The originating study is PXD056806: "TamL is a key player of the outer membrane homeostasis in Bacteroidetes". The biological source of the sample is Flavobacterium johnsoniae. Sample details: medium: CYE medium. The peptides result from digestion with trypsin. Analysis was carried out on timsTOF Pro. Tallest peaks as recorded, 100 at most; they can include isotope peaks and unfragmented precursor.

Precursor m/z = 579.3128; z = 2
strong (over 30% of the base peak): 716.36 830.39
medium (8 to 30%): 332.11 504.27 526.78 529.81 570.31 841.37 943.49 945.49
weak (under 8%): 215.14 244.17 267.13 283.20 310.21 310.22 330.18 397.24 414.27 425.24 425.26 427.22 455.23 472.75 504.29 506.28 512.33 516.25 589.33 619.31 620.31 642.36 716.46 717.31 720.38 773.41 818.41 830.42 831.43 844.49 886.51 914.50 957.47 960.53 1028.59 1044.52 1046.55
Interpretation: ITLNPDTDLR, 99%
Elemental formula: C49H84N14O18
Precursor mass error: +1.9 ppm
Backbone bonds with an ion: 6 of 9
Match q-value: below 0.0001
Species: Flavobacterium johnsoniae
Measured neutral mass: 1156.611 Da
Order taken from the database: T7-R10
Fragment annotation:
ion	m/z
y6	716.36
y7	830.39
y8	943.49
precursor-H2O++	570.31
y4	504.27
internal DTD	332.11
b2	215.14
b4-NH3	425.24
y9	1044.52
y5	619.31